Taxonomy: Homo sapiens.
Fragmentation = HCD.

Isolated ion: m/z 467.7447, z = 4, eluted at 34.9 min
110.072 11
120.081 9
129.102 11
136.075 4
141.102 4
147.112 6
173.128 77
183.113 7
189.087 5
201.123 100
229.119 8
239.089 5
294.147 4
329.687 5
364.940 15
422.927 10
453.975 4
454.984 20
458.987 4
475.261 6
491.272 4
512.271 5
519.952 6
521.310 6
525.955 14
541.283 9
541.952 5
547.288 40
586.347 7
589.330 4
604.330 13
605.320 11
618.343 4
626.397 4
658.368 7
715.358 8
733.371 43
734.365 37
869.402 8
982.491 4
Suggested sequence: DLSEDHSSLLLHVKQF, probability 0.90
Modified residues: none | Formula: C83H130N22O27 | Precursor error: +1.1 ppm | Source protein: Asialoglycoprotein receptor 1 (ASGR1, P07306) | Species: Homo sapiens | Measured neutral mass: 1866.950 Da
Peaks accounted for: 110.072 [Imm-H]; 120.081 [Imm-F]; 201.123 [a2]; 229.119 [b2]; 294.147 [y2]; 329.687 [y5^2]; 475.261 [y12^3]; 521.310 [y4]; 547.288 [y14^3]; 586.347 [y10^2]; 658.368 [y5]